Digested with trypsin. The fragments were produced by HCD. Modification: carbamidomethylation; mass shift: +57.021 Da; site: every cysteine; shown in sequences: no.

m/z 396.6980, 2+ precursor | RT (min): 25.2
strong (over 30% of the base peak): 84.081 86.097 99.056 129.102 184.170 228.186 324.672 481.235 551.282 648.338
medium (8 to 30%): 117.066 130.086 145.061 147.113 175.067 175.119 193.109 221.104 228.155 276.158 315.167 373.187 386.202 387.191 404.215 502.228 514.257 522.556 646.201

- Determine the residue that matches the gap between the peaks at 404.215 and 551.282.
  A residue mass of 147.068, that of phenylalanine (F), matches the observed gap of 147.067.

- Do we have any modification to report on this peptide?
  No, none.

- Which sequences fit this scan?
  GSPFQEK
Est. probability: 99%

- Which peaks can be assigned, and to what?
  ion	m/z
imm. K-17	84.081
a(2)	117.066
y(1)-18	129.102
y(1)-17	130.086
b(2)	145.061
y(1)	147.113
y(2)	276.158
y(5)(2+)	324.672
internal PFQ	373.187
y(3)-18	386.202
y(3)-17	387.191
y(3)	404.215
y(4)	551.282
y(5)	648.338

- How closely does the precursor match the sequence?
  Taking 396.6980 as the calculated m/z, the error equals +0.1 ppm.

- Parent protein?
  Cannabinoid receptor 1 (CNR1, P21554), residues 55 to 61.

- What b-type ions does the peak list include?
  b2.